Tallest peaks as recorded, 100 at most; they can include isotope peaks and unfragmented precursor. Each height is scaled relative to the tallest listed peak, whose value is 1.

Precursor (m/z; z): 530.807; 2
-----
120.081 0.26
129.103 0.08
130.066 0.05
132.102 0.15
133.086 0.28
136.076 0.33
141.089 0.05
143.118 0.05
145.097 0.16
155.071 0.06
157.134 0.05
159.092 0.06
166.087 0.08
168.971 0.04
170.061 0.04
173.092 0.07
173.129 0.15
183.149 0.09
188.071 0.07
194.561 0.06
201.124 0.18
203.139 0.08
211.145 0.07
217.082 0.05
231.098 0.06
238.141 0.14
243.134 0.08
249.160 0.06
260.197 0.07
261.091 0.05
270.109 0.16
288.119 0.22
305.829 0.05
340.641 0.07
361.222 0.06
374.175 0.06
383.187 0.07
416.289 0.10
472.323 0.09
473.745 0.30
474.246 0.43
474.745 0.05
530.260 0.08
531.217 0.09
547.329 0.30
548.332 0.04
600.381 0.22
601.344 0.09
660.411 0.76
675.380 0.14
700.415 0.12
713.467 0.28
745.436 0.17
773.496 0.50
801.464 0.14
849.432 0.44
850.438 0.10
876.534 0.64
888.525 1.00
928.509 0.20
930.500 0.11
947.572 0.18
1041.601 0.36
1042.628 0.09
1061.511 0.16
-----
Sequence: ATDILMGVLK
Match probability: 0.99
Mods: none | Chemical formula: C47H85N11O14S | Matched intensity: 32% | Bond coverage: 6 of 9 | Protein: ATP-dependent RNA helicase DHX15 (DHX15, O43143) | Protein's organism: Homo sapiens
Fragment ions: y2 (260.20); y4 (416.29); y5 (547.33); y6 (660.41); y7 (773.50); y8 (888.53); b2 (173.09); b3 (288.12); y1-H2O (129.10); b3-H2O (270.11); a2 (145.10); y5 iso1 (548.33)
Further peaks fit a co-eluting peptide: LAYLQRIAL (2+), giving y1 (132.10); y2 (203.14); y4 (472.32); y5 (600.38); y6 (713.47); b6 (745.44); y7 (876.53); y8 (947.57)

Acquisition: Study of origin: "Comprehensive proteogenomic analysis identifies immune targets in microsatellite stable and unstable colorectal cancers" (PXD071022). Species of origin: Homo sapiens. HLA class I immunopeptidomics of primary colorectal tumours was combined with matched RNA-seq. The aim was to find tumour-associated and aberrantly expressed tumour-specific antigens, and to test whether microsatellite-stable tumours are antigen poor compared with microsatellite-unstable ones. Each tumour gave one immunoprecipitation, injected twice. The sample: material: primary tumor tissue (colon); clinical group: gastrointestinal stromal tumor; extract: HLA class I peptides (W6/32 immunoprecipitation). Protease treatment was omitted before the peptides were measured. Measured on Orbitrap Ascend.